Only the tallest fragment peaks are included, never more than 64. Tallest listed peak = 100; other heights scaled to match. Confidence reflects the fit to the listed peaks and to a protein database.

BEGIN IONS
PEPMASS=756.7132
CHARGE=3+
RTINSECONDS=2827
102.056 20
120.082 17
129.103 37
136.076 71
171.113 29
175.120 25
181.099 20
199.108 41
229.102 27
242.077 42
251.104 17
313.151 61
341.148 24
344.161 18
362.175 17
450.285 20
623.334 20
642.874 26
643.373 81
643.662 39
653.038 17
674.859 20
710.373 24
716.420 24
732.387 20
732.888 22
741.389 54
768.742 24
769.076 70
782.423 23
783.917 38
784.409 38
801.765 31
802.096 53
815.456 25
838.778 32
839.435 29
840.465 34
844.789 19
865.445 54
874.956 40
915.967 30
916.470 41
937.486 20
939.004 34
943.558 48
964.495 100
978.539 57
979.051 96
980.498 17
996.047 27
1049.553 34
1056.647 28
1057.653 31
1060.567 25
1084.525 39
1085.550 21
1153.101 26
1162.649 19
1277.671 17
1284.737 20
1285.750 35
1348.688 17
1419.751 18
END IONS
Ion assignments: {"175.120": "y1", "450.285": "y3", "815.456": "y6", "1049.553": "y8", "1162.649": "y9", "1277.671": "y10", "674.859": "y11^2+", "1419.751": "y12", "710.373": "y12^2+", "783.917": "y13^2+", "865.445": "y14^2+", "915.967": "y15^2+", "964.495": "y16^2+", "242.077": "b3", "341.148": "b4", "313.151": "a4", "344.161": "PTY-H2O internal", "362.175": "PTY internal", "120.082": "F immonium", "136.076": "Y immonium", "916.470": "y15^2+ iso1"}
Proposed peptide: SN[Ammonia-loss]GVPTYFAADIAYHLDKFR (fair)

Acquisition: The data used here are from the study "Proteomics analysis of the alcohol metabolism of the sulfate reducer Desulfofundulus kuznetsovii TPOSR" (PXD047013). The biological source of the sample is Desulfofundulus sp. TPOSR. Digestion of the proteins employed trypsin. How were the spectra acquired? On Orbitrap Exploris 480, using HCD.